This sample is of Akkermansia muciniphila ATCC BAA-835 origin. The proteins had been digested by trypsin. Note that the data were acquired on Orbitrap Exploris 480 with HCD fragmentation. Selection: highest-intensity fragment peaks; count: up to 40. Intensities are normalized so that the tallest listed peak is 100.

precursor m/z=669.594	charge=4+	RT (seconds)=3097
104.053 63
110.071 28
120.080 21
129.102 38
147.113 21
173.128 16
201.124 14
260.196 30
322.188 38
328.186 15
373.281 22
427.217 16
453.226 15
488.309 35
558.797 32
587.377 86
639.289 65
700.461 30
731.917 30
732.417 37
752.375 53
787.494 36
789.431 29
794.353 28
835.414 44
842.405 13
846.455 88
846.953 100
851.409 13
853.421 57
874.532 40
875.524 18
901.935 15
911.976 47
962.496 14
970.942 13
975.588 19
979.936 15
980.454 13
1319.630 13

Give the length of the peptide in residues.
Its length is 24 residues.

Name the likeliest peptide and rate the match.
IAHMGELTMNDMRSITSSIVDILK
Conf.: 0.99

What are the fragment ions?
846.95 y15(2+) M+1, 846.46 y15(2+), 587.38 y5, 639.29 b6, 104.05 M immonium, 853.42 b8, 752.38 b7, 911.98 y16(2+), 835.41 b8-18, 874.53 y8, 129.10 y1-18, 322.19 b3, 732.42 y13(2+) M+1, 787.49 y7, 488.31 y4, 260.20 y2, 731.92 y13(2+), 700.46 y6, 789.43 y14(2+), 794.35 b14(2+), 110.07 H immonium, 373.28 y3, 147.11 y1, 173.13 int(SI-28), 427.22 b8(2+), 328.19 int(IVD), 979.94 b18-17(2+), 453.23 b4, 962.50 y17(2+), 201.12 int(SI)

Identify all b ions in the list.
b3, b4, b6, b7, b8 and b14.